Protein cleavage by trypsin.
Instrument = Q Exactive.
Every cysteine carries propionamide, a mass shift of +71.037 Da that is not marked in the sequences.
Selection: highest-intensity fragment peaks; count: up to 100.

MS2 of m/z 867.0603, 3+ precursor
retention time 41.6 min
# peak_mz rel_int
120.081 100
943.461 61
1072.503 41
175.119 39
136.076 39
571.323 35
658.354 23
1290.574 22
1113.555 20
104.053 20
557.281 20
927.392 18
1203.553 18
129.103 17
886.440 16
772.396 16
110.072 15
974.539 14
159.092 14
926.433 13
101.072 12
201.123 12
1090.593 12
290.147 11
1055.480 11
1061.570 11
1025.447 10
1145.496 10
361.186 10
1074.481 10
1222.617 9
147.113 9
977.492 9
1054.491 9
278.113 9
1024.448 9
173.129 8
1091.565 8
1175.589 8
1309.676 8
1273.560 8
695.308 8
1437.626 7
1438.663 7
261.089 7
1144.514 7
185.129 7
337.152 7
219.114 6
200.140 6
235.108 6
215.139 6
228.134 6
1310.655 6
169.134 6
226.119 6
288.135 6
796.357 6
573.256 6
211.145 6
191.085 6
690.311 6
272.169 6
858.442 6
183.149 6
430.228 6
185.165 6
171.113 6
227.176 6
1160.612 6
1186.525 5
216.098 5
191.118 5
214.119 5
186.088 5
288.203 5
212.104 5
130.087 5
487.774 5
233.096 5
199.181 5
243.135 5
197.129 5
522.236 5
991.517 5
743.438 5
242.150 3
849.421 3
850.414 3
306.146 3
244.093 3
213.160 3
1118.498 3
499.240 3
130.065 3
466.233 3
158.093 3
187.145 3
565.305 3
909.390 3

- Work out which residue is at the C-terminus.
  Residue: arginine (R).

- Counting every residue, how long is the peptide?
  23 amino acid residues.

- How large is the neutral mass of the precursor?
  2598.159 Da. Working: subtract the proton mass 1.00728 from the m/z, then multiply by 3.

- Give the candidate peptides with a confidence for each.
  QPQDKDTMFAFSMEGNNSPLADR (confidence 99%)

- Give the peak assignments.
  y1 at 175.119, y2 at 290.147, y3 at 361.186, y5 at 571.323, y6 at 658.354, y7 at 772.396, y8 at 886.440, y9 at 943.461, y10 at 1072.503, y11 at 1203.553, y12 at 1290.574, b2 at 226.119, y1-NH3 at 158.093, y9-NH3 at 926.433, y10-H2O at 1054.491, y10-NH3 at 1055.480, y11-NH3 at 1186.525, y12-NH3 at 1273.560, b3-NH3 at 337.152, b6-NH3 at 695.308, b7-NH3 at 796.357, b8-NH3 at 927.392, b10-H2O at 1144.514, b10-NH3 at 1145.496, b10-NH3 2+ at 573.256, a1 at 101.072, int. PL-CO at 183.149, int. LA at 185.129, int. FA-CO at 191.118, int. PL at 211.145, int. QD-CO at 216.098, int. FA at 219.114, int. TM at 233.096, int. FS at 235.108, int. QD at 244.093, int. ME at 261.089, int. AFS-H2O at 288.135, int. AFS at 306.146, Imm-M at 104.053, Imm-F at 120.081

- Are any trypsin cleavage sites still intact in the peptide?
  1 missed, following K5.